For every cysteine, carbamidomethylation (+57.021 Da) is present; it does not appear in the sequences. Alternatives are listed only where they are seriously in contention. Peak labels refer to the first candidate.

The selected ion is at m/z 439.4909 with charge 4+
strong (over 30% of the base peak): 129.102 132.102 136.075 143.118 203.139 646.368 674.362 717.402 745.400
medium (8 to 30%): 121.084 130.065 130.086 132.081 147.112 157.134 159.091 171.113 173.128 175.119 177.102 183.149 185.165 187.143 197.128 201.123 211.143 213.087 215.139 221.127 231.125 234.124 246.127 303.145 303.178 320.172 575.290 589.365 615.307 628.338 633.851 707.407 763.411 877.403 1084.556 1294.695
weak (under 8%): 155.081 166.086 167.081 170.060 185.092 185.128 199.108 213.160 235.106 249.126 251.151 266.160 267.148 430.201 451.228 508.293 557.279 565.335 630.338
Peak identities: 132.102 (y1), 745.400 (y13++), 266.160 (b2), 508.293 (b4), 1084.556 (b9), 1294.695 (b11), 215.139 (y2-H2O), 717.402 (b6-H2O)
Top hit: KHLEINPDHPIVETL [70%]; or anything else [30%]
Neutral mass: 1753.934 Da

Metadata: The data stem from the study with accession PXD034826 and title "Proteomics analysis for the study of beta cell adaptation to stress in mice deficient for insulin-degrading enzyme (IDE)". Derived from Mus musculus. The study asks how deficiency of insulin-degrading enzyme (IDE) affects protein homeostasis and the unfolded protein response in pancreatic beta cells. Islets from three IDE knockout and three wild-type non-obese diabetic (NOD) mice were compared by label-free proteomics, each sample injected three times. Experimental condition: strain: NOD; material: pancreatic islets. Digestion enzyme: trypsin. Recorded on timsTOF. Fragment m/z values are singly charged equivalents where a charge could be assigned, and as recorded otherwise.